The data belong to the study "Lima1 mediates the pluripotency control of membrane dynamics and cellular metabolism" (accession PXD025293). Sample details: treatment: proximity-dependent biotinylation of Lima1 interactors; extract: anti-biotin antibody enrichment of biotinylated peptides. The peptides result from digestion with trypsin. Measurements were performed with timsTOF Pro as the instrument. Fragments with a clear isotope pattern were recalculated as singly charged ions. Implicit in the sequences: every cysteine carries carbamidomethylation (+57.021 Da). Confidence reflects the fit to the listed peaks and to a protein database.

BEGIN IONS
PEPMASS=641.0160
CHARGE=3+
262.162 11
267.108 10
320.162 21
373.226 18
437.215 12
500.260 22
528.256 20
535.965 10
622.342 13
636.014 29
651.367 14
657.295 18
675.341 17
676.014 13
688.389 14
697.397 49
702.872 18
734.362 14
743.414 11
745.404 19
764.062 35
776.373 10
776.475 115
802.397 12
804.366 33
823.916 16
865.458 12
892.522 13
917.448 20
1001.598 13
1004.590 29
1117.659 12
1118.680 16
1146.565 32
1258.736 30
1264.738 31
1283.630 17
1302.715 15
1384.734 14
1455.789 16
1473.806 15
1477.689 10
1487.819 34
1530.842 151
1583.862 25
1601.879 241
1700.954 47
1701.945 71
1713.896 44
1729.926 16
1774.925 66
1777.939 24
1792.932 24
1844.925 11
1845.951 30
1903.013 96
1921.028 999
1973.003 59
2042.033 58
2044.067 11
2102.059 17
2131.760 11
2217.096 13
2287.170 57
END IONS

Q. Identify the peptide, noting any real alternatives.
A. GYVAHEFILDTRPFKK
Probability correct: 99%

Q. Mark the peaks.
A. 320.162 b3+, 373.226 int(PFK), 437.215 int(VAHE), 500.260 a5+, 528.256 b5+, 657.295 b6+, 688.389 y11-H2O++, 697.397 y11++, 776.373 a7+, 776.475 y6+, 804.366 b7+, 823.916 b14++, 917.448 b8+, 1004.590 y8+, 1117.659 y9+, 1264.738 y10+, 1530.842 y12+, 1583.862 y13-H2O+, 1601.879 y13+, 1700.954 y14+, 1701.945 y14+ iso1, 1774.925 b15+, 1921.028 precursor+